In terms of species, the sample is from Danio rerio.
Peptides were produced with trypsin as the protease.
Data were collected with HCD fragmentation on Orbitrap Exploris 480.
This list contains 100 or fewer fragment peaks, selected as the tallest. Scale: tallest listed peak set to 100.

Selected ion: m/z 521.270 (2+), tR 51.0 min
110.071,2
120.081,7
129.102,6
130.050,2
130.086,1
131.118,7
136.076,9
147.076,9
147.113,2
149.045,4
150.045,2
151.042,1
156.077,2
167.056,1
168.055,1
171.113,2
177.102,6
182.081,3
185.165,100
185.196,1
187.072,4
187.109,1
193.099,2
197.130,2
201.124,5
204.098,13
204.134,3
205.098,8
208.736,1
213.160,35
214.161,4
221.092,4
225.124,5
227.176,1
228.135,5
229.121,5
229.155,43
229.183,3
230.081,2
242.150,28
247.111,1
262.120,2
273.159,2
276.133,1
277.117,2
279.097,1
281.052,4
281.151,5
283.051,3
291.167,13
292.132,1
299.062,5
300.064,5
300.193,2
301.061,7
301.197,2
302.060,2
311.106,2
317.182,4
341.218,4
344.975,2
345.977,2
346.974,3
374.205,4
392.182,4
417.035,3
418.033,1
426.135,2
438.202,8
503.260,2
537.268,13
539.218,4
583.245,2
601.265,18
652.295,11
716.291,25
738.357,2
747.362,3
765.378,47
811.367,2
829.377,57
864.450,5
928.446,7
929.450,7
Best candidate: LVLDYM[Oxidation]SGK (0.99)
Mods: oxidation on M6 | Backbone bonds with an ion: 8 of 8 | Species: Danio rerio
Fragment ions: 129.102 is y_1-H2O | 130.086 is y_1-NH3 | 136.076 is imm(Y) | 147.113 is y_1 | 185.165 is a_2 | 187.109 is y_2-NH3 | 201.124 is internal LD-CO | 204.134 is y_2 | 213.160 is b_2 | 214.161 is b_2 isotope | 229.121 is internal LD | 273.159 is y_3-H2O | 279.097 is internal DY | 291.167 is y_3 | 292.132 is y_5-H2O^2 | 311.106 is internal YM[Oxidation] | 374.205 is y_4-CH4SO | 392.182 is internal LDY | 426.135 is internal DYM[Oxidation] | 438.202 is y_4 | 537.268 is y_5-CH4SO | 539.218 is internal LDYM[Oxidation] | 601.265 is y_5 | 652.295 is y_6-CH4SO | 716.291 is y_6 | 765.378 is y_7-CH4SO | 811.367 is y_7-H2O | 829.377 is y_7 | 864.450 is y_8-CH4SO | 928.446 is y_8 | 929.450 is y_8 isotope